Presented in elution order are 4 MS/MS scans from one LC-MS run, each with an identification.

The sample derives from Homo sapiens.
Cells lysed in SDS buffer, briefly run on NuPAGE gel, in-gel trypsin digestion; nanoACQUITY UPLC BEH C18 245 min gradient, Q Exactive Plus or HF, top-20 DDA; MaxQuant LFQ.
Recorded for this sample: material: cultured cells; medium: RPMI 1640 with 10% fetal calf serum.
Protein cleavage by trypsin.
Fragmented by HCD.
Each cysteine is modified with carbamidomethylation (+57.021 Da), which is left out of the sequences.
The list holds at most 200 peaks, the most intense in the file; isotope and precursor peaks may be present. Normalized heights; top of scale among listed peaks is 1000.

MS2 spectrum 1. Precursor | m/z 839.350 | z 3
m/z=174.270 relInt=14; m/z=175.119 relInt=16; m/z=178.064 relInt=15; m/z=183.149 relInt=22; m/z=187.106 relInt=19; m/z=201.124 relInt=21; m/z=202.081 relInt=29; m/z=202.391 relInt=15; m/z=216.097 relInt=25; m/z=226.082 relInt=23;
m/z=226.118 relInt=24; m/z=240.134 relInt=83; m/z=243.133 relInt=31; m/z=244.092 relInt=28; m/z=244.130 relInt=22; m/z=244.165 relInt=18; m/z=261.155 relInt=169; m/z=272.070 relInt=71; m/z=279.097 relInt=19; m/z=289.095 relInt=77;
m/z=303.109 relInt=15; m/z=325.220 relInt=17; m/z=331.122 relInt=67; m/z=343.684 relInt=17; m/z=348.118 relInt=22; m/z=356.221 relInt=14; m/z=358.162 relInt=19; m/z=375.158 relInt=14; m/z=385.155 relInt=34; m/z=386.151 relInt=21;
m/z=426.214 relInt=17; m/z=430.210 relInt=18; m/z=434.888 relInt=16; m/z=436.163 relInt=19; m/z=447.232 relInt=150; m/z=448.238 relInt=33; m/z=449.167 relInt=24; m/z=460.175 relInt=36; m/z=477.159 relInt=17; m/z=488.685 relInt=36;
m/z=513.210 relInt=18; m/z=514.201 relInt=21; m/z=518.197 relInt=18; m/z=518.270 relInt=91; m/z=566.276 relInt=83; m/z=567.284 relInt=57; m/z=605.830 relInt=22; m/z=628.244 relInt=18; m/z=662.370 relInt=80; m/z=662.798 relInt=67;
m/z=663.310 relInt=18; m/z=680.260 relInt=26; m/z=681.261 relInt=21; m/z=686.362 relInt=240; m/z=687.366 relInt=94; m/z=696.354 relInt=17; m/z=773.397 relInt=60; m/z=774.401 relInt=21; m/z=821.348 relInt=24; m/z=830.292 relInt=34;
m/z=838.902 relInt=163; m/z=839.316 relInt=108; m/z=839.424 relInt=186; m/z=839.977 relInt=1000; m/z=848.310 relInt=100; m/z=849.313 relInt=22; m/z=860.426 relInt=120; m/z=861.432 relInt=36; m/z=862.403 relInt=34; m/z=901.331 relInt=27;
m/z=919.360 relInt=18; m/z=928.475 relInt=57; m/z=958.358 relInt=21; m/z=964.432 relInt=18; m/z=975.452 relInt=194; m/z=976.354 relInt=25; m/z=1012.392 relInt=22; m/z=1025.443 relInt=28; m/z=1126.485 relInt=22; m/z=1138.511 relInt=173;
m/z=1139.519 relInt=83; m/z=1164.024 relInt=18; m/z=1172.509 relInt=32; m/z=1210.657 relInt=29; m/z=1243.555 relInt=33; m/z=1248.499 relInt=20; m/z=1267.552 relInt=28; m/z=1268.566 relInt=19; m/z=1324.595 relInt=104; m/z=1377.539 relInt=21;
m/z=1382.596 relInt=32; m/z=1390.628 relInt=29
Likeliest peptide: QCLEDSDAGASNEYDSSPAAWNK isolated at M+1
Posterior probability: 0.90
Ions assigned:
ion	m/z
int SN	202.081
int GAS	216.097
int NE-H2O	226.082
int PAA	240.134
int LE	243.133
int NE	244.092
y2-NH3	244.130
y2	261.155
b2-NH3	272.070
int YD	279.097
b2	289.095
int SNE	331.122
y6 2+	343.684
int LED	358.162
b3-NH3	385.155
int PAAW	426.214
y3-NH3	430.210
y3	447.232
y3 isotope	448.238
b4-H2O	513.210
b4-NH3	514.201
y4	518.270
b5-H2O	628.244
y6	686.362
y6 isotope	687.366
y7	773.397
y7 isotope	774.401
b7-H2O	830.292
b7	848.310
b7 isotope	849.313
y8	860.426
y8 isotope	861.432
b8-H2O	901.331
b8	919.360
b9-H2O	958.358
y9	975.452
b9	976.354
y10	1138.511
y10 isotope	1139.519
b12	1248.499
y11	1267.552
y11 isotope	1268.566
b13	1377.539

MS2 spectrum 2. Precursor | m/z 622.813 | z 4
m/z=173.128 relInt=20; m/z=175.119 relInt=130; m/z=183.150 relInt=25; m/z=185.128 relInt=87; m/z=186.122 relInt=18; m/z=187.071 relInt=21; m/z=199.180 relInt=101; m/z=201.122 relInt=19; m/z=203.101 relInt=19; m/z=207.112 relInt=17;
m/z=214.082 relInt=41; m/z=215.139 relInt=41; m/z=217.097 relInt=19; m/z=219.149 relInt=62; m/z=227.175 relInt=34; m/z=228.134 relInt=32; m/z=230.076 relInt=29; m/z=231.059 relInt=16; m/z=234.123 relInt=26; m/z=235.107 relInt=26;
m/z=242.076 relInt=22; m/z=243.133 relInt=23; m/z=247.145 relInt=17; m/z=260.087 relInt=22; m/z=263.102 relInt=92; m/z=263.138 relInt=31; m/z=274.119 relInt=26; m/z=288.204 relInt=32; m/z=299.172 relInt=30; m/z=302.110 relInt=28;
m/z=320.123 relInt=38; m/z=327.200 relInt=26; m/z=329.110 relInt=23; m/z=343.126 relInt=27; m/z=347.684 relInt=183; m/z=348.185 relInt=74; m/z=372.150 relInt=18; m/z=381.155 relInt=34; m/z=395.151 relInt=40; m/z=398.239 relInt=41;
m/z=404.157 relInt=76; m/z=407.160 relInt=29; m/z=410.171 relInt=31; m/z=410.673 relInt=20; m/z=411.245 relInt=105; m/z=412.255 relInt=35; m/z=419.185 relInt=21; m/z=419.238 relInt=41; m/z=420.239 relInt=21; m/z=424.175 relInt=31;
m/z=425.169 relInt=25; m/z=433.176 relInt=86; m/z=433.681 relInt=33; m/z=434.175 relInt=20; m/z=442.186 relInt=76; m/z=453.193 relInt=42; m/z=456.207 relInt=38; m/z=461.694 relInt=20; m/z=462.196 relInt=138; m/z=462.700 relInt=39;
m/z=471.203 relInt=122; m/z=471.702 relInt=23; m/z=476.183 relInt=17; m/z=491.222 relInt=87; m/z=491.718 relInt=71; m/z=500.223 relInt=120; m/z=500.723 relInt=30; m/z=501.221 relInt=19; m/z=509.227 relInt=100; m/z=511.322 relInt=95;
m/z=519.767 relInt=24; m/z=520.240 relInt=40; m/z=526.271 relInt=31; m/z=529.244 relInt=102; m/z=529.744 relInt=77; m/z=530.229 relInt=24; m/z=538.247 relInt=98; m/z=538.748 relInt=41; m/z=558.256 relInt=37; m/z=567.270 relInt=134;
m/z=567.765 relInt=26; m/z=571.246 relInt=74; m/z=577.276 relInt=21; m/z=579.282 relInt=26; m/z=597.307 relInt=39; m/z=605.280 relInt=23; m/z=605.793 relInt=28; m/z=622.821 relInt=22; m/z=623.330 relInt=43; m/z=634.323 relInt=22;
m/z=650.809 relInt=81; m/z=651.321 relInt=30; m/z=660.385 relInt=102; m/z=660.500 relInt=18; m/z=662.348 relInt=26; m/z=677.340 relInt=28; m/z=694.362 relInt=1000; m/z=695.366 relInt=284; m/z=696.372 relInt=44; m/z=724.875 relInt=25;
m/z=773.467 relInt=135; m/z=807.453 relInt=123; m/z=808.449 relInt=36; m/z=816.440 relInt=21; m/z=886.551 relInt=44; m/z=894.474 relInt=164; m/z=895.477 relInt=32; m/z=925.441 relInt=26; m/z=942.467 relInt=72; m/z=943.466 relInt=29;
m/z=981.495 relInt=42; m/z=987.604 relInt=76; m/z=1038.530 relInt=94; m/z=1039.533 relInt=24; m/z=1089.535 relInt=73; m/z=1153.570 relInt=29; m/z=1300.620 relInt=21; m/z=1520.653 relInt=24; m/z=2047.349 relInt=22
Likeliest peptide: LALNVMADNFVFDGSSLPADVHR
Posterior probability: 0.99
Ions assigned:
ion	m/z
int SL-CO	173.128
y1	175.119
b2	185.128
int AD	187.071
int SL	201.122
int FV-CO	219.149
int LN	228.134
int DN	230.076
int FD-CO	235.107
int DGS-H2O	242.076
int FV	247.145
int DGS	260.087
int FD	263.102
int ALN	299.172
int FDG	320.123
int LNV	327.200
y6 2+	347.684
y6 2+ isotope	348.185
int ALNV	398.239
y3	411.245
b4	412.255
b5	511.322
y10 2+	519.767
y4	526.271
y11 2+	577.276
y5	597.307
y12 2+	650.809
y6-NH3	677.340
y6	694.362
y6 isotope	695.366
y6 2nd isotope	696.372
y7	807.453
y7 isotope	808.449
y8	894.474
y8 isotope	895.477
b9-NH3	925.441
b9	942.467
b9 isotope	943.466
y9	981.495
y10	1038.530
y10 isotope	1039.533
b10	1089.535
y11	1153.570
y12	1300.620

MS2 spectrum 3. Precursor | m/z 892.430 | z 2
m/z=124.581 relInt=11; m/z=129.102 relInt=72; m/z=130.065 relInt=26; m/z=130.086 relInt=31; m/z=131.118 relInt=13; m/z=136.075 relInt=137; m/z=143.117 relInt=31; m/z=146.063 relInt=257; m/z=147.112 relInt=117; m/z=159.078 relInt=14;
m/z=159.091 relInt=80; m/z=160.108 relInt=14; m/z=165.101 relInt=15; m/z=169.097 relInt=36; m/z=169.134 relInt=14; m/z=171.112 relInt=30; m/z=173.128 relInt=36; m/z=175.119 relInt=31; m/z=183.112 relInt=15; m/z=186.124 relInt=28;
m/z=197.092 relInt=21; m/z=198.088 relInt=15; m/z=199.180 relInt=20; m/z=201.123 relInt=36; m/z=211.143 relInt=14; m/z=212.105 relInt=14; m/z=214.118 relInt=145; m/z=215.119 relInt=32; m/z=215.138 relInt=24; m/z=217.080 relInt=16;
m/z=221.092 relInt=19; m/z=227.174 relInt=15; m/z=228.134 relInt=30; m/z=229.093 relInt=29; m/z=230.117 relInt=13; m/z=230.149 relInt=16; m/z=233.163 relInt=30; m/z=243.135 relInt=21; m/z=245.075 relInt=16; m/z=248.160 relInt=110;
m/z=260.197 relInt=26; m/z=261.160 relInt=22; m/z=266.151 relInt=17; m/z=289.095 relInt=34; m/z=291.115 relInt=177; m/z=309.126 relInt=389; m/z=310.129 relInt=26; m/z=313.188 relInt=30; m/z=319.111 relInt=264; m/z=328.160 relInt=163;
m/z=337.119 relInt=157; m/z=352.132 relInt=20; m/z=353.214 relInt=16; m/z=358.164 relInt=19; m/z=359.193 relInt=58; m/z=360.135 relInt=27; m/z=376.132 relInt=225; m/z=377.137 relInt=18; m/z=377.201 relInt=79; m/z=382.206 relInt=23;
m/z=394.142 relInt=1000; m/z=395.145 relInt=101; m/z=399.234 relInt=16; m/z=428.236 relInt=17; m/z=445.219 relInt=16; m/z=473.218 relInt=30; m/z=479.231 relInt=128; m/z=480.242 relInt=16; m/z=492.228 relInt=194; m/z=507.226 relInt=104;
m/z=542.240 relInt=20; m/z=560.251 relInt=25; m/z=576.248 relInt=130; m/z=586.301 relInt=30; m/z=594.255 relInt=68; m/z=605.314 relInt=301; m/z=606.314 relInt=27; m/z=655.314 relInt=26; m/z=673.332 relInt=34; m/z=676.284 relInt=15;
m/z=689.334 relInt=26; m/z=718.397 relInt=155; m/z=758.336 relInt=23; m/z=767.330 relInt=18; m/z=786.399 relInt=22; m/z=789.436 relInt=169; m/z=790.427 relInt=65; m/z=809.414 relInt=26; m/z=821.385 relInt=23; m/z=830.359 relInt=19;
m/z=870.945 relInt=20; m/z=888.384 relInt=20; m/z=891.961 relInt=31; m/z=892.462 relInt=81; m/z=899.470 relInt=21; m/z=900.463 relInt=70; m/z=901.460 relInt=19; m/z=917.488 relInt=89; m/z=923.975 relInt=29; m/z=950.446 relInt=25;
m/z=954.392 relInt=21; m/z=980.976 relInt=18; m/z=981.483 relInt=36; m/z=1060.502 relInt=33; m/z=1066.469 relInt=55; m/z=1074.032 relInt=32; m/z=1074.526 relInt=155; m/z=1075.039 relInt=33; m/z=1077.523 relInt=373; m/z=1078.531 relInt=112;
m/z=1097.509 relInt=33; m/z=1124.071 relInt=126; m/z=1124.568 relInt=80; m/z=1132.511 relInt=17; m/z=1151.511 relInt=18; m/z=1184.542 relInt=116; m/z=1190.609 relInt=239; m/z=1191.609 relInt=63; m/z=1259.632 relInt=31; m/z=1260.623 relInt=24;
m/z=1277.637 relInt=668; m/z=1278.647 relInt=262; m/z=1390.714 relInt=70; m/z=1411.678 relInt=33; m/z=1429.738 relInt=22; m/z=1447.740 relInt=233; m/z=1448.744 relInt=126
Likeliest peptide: [Acetyl]-MYGISLCQAILDETK
Posterior probability: 0.99
Ions assigned:
ion	m/z
y1-H2O	129.102
y1-NH3	130.086
imm(Y)	136.075
int GI-CO	143.117
a1	146.063
y1	147.112
int GI	171.112
int IS-CO	173.128
int IS-H2O	183.112
int IL-CO	199.180
int IS	201.123
int DE-CO	217.080
int YG	221.092
int IL	227.174
y2-H2O	230.149
int DE	245.075
y2	248.160
int CQ	289.095
a2	309.126
a2 isotope	310.129
int QAI	313.188
b2-H2O	319.111
b2	337.119
y3-H2O	359.193
int CQA	360.135
b3-H2O	376.132
b3-H2O isotope	377.137
y3	377.201
b3	394.142
b3 isotope	395.145
int LCQA	473.218
a4	479.231
y4	492.228
b4	507.226
b5-H2O	576.248
b5	594.255
y5	605.314
y5 isotope	606.314
b6-H2O	689.334
y6	718.397
y7	789.436
y8-H2O	899.470
y8-NH3	900.463
y8-NH3 isotope	901.460
y8	917.488
y9-NH3	1060.502
b9	1066.469
y9	1077.523
y9 isotope	1078.531
y10	1190.609
y10 isotope	1191.609
y11-H2O	1259.632
y11	1277.637
y11 isotope	1278.647
y12	1390.714
y13-H2O	1429.738
y13	1447.740
y13 isotope	1448.744

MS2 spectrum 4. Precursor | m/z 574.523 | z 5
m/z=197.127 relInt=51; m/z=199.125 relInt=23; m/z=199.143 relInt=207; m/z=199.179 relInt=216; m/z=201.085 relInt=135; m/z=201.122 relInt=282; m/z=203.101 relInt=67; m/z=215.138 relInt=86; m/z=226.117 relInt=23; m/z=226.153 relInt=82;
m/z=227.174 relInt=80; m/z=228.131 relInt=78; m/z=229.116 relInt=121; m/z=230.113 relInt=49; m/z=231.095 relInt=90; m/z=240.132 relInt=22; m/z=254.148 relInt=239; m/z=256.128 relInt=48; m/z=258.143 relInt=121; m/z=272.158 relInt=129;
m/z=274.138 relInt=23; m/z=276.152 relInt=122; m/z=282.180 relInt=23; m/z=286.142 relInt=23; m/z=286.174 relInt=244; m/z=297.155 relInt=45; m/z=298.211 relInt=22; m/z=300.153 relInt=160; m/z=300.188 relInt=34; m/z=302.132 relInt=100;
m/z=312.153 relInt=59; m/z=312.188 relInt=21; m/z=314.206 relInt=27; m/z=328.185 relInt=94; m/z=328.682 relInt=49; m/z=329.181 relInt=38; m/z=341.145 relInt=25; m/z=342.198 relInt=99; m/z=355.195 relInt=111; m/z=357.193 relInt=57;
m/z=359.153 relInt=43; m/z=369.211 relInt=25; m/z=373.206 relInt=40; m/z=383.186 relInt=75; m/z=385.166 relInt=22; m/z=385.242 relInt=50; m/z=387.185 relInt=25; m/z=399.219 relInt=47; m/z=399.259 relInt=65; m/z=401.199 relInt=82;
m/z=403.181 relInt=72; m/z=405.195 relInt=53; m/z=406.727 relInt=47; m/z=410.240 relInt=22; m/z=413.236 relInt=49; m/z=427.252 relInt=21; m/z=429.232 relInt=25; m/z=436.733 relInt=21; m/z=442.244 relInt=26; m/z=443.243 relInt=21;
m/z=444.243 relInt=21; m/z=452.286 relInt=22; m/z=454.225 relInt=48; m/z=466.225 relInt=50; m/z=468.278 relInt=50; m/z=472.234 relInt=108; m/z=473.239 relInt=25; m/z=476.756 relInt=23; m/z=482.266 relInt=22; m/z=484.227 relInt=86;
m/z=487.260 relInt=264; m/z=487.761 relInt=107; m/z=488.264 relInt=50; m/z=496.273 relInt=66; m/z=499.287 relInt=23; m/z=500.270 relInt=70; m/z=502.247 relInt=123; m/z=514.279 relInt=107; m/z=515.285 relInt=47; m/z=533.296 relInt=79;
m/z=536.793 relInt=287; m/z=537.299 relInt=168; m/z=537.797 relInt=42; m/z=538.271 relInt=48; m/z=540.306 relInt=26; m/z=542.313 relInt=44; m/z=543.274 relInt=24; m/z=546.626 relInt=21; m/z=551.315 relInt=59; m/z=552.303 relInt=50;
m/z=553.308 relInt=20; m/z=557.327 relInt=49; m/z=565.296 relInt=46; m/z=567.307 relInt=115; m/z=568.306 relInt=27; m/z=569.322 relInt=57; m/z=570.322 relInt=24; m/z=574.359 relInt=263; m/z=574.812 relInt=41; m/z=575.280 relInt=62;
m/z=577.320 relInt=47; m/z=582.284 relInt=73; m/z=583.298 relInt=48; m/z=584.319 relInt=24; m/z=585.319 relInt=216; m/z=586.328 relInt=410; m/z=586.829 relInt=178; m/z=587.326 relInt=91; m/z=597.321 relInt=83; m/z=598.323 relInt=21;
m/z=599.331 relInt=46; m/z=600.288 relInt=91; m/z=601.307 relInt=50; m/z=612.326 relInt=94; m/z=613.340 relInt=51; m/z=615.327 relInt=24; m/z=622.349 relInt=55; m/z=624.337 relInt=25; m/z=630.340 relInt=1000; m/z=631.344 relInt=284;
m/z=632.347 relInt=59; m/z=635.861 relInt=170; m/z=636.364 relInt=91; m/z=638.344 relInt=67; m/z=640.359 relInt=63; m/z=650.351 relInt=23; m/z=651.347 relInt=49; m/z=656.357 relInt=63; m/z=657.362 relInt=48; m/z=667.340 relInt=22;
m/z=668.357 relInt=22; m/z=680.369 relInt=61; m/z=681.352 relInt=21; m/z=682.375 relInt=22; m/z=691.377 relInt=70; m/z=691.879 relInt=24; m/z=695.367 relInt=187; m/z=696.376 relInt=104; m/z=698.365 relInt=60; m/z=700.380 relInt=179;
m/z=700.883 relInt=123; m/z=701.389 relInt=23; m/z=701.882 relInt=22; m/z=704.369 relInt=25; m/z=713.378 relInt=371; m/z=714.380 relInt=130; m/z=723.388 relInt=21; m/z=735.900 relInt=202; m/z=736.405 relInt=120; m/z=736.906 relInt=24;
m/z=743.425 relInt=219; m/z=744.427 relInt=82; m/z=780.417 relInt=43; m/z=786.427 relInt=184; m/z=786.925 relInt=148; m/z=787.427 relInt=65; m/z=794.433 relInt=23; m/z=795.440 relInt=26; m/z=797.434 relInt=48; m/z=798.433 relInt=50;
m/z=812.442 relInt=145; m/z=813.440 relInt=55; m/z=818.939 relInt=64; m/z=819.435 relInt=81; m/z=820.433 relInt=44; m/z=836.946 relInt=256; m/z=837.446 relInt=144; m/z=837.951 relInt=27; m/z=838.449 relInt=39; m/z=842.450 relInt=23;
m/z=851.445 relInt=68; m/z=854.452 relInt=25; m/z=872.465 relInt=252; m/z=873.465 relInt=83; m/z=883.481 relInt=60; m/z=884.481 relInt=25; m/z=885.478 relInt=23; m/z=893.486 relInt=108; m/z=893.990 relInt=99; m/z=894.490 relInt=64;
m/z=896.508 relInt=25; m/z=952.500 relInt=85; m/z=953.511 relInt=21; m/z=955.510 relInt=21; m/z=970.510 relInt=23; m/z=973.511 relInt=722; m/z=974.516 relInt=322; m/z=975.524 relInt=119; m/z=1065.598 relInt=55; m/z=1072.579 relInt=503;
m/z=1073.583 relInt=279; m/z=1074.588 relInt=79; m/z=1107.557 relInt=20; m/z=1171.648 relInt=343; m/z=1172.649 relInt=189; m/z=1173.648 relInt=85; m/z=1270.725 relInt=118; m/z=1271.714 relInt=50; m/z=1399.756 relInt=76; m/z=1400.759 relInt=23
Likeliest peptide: TALLDAAGVASLLTTAEVVVTEIPKEEK
Posterior probability: 0.99
Ions assigned:
ion	m/z
int LT-H2O	197.127
int VV	199.143
int LL-CO	199.179
int AE	201.085
int SL	201.122
y3 2+	203.101
int LT	215.138
int PK	226.153
int LL	227.174
int AGV	228.131
int LD	229.116
int TE	231.095
int ASL-H2O	254.148
int TTA-H2O	256.128
y2-H2O	258.143
int ASL	272.158
int TTA	274.138
y2	276.152
int VVT-H2O	282.180
b3	286.174
int ALL	298.211
int LDA	300.153
int VVT	300.188
int TAE	302.132
int SLL	314.206
int EVV	328.185
int LLD	342.198
int PKE	355.195
int ASLL	385.242
y3-H2O	387.185
int AEVV	399.219
b4	399.259
int TAEV	401.199
int TTAE	403.181
y3	405.195
int ALLD	413.236
int EVVV	427.252
int VVTE	429.232
y7 2+	436.733
int EIPK	468.278
y8 2+	487.260
y8 2+ isotope	487.761
y8 2+ 2nd isotope	488.264
b5-H2O	496.273
b5	514.279
b5 isotope	515.285
y9 2+	536.793
y9 2+ isotope	537.299
y9 2+ 2nd isotope	537.797
a6	557.327
b6-H2O	567.307
b6-H2O isotope	568.306
y10-H2O 2+	577.320
b6	585.319
y10 2+	586.328
y10 2+ isotope	586.829
y10 2+ 2nd isotope	587.326
y5-H2O	612.326
y5	630.340
y5 isotope	631.344
y5 2nd isotope	632.347
y11 2+	635.861
y11 2+ isotope	636.364
b7-H2O	638.344
b7	656.357
b7 isotope	657.362
y12-H2O 2+	691.377
y12-H2O 2+ isotope	691.879
b8-H2O	695.367
b8-H2O isotope	696.376
y12 2+	700.380
y12 2+ isotope	700.883
y12 2+ 2nd isotope	701.389
b8	713.378
b8 isotope	714.380
y13 2+	735.900
y13 2+ isotope	736.405
y13 2+ 2nd isotope	736.906
y6	743.425
y6 isotope	744.427
y14 2+	786.427
y14 2+ isotope	786.925
y14 2+ 2nd isotope	787.427
b9-H2O	794.433
b9	812.442
b9 isotope	813.440
y15 2+	836.946
y15 2+ isotope	837.446
y15 2+ 2nd isotope	837.951
y15 2+ 3rd isotope	838.449
y7-H2O	854.452
y7	872.465
y7 isotope	873.465
b10	883.481
b10 isotope	884.481
b10 2nd isotope	885.478
y16 2+	893.486
y16 2+ isotope	893.990
y16 2+ 2nd isotope	894.490
b11-H2O	952.500
b11-H2O isotope	953.511
y8-H2O	955.510
b11	970.510
y8	973.511
y8 isotope	974.516
y8 2nd isotope	975.524
y9	1072.579
y9 isotope	1073.583
y9 2nd isotope	1074.588
y10	1171.648
y10 isotope	1172.649
y10 2nd isotope	1173.648
y11	1270.725
y12	1399.756
y12 isotope	1400.759